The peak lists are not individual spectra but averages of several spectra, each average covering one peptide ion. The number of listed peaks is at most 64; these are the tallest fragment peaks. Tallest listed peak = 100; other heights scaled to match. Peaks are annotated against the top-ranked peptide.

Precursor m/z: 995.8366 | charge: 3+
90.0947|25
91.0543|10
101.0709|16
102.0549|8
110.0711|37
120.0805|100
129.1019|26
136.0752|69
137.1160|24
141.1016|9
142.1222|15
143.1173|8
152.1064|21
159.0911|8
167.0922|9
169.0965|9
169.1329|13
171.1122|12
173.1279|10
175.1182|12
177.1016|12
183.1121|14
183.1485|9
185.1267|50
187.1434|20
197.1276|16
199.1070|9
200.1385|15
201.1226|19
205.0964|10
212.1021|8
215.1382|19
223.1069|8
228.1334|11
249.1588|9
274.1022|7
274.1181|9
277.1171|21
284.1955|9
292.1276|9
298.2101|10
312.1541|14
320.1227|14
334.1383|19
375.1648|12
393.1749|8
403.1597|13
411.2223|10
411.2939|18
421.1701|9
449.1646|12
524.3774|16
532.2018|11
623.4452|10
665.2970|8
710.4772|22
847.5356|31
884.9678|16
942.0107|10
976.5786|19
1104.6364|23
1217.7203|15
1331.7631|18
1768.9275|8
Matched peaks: y1 +R 175.1182, b2 +LT 215.1382, b2-18 197.1276, b3-18 312.1541, a2 187.1434, internal IGG 228.1334, internal TN[Deamidated]G 274.1022, internal N[Deamidated]GF 320.1227, internal GFE 334.1383, internal TN[Deamidated]GF 421.1701, internal N[Deamidated]GFE 449.1646, Q immonium 101.0709, E immonium 102.0549, H immonium 110.0711, F immonium 120.0805, Y immonium 136.0752
Rank 1: LTN[Deamidated]GFEVTSYIGGEGHN[Deamidated]LQEHSVILIR (30%) or LTN[Deamidated]GFEVTSYIGGEGHNLQ[Deamidated]EHSVILIR (25%)
Localization is not certain.

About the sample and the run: Sample origin: Escherichia coli. The fragments were produced by HCD.